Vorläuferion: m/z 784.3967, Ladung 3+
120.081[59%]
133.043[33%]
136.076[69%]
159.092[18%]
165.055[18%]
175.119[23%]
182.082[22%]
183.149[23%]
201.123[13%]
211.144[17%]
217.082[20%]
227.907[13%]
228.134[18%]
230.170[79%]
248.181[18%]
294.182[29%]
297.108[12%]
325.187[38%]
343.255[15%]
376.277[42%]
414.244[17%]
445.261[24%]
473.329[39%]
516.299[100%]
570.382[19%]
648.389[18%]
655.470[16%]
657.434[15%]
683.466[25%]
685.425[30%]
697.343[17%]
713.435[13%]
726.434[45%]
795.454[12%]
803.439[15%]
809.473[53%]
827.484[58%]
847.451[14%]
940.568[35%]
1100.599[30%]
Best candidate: [TMT6plex]-NTAPLTLC[Carbamidomethyl]PLNIGSQGSTDY (fairly high, 90%)
Mods: a TMT 6/10/11-plex tag on the N-terminus and carbamidomethylation on C8; Molecular formula: C98[13C]4H164N25[15N]O35S; Intensity explained: 51%; Bonds covered: 8 of 19; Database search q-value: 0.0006; Protein: E3 ubiquitin-protein ligase TRIM21 (TRIM21, P19474); Protein positions: 456-475; Species: Homo sapiens; Measured neutral mass: 2350.168 Da; Order not fixed by the main ion series: N1-T2, P4-L5, P9-T18
Identified fragments: 133.043 = Imm-C(cam) | 136.076 = Imm-Y | 182.082 = y1 | 230.170 = cleaved tag | 297.108 = y2 | 325.187 = internal-PLN | 445.261 = b2 | 516.299 = b3 | 726.434 = b5 | 809.473 = b6-H2O | 827.484 = b6 | 940.568 = b7 | 1100.599 = b8

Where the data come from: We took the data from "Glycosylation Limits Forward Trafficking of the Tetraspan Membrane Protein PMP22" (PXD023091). Organism of origin: Homo sapiens. Recorded for this sample: strain: HEK293; material: cell lysate; treatment: anti-myc co-immunoprecipitation (PMP22 bait); extract: anti-myc immunoprecipitate; method: TMT 6-plex, MudPIT LC-MS/MS. Digestion protease: trypsin. The experiment used HCD for fragmentation.